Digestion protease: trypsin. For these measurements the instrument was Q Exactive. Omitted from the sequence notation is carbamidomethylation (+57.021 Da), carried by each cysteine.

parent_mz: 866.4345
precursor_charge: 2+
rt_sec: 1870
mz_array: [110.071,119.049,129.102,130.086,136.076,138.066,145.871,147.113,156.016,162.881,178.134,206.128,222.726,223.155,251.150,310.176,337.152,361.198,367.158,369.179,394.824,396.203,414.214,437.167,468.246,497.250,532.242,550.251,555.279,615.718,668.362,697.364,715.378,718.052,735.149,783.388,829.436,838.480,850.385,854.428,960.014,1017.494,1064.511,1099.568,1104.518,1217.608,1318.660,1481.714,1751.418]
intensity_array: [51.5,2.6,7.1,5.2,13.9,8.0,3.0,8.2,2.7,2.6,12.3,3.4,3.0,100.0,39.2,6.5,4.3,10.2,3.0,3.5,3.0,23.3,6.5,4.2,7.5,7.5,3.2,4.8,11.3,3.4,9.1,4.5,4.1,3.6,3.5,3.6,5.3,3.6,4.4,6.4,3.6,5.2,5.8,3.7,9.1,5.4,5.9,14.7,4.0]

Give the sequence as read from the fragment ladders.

At charge 2+, a precursor m/z of 866.4345 gives a neutral mass of 1730.854 Da.

The y ions, taken from the C-terminus, build up from water plus a proton (19.018):
y1 147.113: +128.095 = K
y2 310.176: +163.063 = Y
y4 468.246: +158.070 = a mass that would fit A + S, or G + T
y5 555.279: +87.033 = S
y6 668.362: +113.083 = L/I
y7 783.388: +115.026 = D
y8 854.428: +71.040 = A
y9 1017.494: +163.066 = Y
y10 1104.518: +87.024 = S
y11 1217.608: +113.090 = L/I
y12 1318.660: +101.052 = T
y13 1481.714: +163.054 = Y
The whole peptide (MH+) lies 250.15 above the last y ion, matching a mass that would fit H + L/I

b series, N-terminal end first, starting from the mass of a proton (1.007):
b2 251.150: +250.143 = a mass that would fit H + L/I
b3 414.214: +163.064 = Y
b ion 715.378: +301.164 = residues not identified by this step
b ion 1064.511: +349.133 = a mass that would fit W + Y

From these steps alone: [gap 250.143]YTLSYADLS[gap 158.070]YK. L = Leu or Ile.

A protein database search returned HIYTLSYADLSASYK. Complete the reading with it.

250.143 = HI (calculated 250.143)
158.070 = AS (calculated 158.069)
The whole peptide comes to 1730.852 Da, against 1730.854 measured.

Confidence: 0.99
Ion assignments:
- a2, 223.155
- imm. H, 110.071
- b2, 251.150
- b3-H2O, 396.203
- y13, 1481.714
- imm. Y, 136.076
- y5, 555.279
- y6, 668.362
- y10, 1104.518
- y1, 147.113
- b4-H2O, 497.250
- y4, 468.246
- y1-H2O, 129.102
- b3, 414.214
- y2, 310.176
- y8, 854.428
- y12, 1318.660
- b9, 1064.511
- y11, 1217.608
- y1-NH3, 130.086
- y9, 1017.494
- b6-H2O, 697.364
- internal SYAD, 437.167
- b6, 715.378
- y7, 783.388